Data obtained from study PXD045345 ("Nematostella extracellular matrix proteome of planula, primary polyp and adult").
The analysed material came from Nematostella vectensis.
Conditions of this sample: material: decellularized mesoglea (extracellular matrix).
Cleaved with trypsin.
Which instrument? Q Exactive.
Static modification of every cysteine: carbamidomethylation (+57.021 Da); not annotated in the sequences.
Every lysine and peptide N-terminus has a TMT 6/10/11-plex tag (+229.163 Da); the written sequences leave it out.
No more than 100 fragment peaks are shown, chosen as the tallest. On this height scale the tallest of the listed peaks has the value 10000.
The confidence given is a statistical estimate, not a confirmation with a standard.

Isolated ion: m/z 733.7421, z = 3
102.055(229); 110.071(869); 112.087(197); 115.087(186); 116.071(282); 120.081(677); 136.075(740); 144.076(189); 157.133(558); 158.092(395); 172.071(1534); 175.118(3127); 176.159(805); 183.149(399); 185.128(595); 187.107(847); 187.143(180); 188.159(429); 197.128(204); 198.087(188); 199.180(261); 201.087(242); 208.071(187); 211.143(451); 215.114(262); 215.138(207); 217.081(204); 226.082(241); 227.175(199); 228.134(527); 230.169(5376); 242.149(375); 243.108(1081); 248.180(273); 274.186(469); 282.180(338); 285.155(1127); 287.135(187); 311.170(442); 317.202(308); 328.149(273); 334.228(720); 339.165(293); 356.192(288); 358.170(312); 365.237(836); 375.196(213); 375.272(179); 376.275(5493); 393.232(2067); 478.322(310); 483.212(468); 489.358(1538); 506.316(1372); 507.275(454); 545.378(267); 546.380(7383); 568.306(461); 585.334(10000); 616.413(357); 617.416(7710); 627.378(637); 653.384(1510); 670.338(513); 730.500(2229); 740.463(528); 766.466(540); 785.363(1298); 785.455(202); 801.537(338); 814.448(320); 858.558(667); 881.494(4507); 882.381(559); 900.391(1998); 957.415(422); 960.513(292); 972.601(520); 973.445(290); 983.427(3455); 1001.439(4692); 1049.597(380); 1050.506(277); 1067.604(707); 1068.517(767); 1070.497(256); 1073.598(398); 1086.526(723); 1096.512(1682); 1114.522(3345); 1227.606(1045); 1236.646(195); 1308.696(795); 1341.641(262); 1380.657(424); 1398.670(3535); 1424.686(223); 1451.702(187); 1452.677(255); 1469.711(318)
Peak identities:
- y1 +K, 376.275
- y2 +I, 489.358
- y3 +G, 546.380
- y4 +A, 617.416
- y5 +I, 730.500
- y6 +A, 801.537
- y7 +G, 858.558
- y8 +N, 972.601
- b1 +S, 317.202
- b2 +W(+3.99), 507.275
- b3 +Y, 670.338
- b4 +D, 785.363
- b5 +D, 900.391
- b6 +T, 1001.439
- b7 +L, 1114.522
- b8 +L, 1227.606
- b9 +N, 1341.641
- b10 +G, 1398.670
- b11 +A, 1469.711
- b5-H2O, 882.381
- b6-H2O, 983.427
- b7-H2O, 1096.512
- b10-H2O, 1380.657
- b11-H2O, 1451.702
- b11-NH3, 1452.677
- a6, 973.445
- a7, 1086.526
- int NG-CO, 144.076
- int AI-CO, 157.133
- int NG, 172.071
- int AI, 185.128
- int TL-CO, 187.143
- int TL-H2O, 197.128
- int LL-CO, 199.180
- int TL, 215.138
- int DT, 217.081
- int LL, 227.175
- int LN, 228.134
- int GAI, 242.149
- int NGA, 243.108
- int LNG, 285.155
- int LNGA, 356.192
- Y immonium, 136.075
- intact tag, 230.169
ID: SW(+3.99)YDDTLLNGAIAGIK
Certainty: highly likely, 90%
Modified residues: oxidation to kynurenine on W2; Precursor mass error: +2.5 ppm; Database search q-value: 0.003; Source protein: VWFA domain-containing protein (NEMVEDRAFT_v1g242423, A7S2L7); Neutral mass: 2198.204 Da